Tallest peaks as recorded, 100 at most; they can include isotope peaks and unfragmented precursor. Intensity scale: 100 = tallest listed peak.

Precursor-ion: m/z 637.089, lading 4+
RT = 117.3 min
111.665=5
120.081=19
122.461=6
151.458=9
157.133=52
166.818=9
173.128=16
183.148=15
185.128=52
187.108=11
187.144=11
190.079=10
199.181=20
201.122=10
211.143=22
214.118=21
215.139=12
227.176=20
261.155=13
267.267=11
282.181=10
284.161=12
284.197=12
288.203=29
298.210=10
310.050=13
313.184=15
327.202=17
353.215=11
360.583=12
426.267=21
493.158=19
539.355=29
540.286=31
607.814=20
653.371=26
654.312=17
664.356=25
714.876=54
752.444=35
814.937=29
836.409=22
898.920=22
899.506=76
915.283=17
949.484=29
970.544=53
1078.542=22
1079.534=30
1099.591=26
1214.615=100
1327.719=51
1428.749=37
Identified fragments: 539.355 b6; 949.484 y8; 898.920 y15++; 1078.542 y9; 836.409 y7; 199.181 a2; 227.176 b2; 120.081 immonium F; 261.155 y2; 298.210 b3
Suggested sequence: ILAAAVPLLDDFDIELTEAHHNK [0.90]
Formula: C115H181N29O36; Intensity explained: 16%; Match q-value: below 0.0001; Species: Staphylococcus aureus
Likely co-fragmented peptide: ALVSITLDEAFVIHDLR, 3+, precursor 638.02. Ions: 185.128 b2; 284.197 b3; 288.203 y2; 540.286 y4; 653.371 y5; 752.444 y6; 899.506 y7; 970.544 y8; 1099.591 y9; 1214.615 y10; 1428.749 y12

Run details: Sample origin: Staphylococcus aureus. Digestion was done with trypsin. For these measurements the instrument was Orbitrap Fusion Lumos.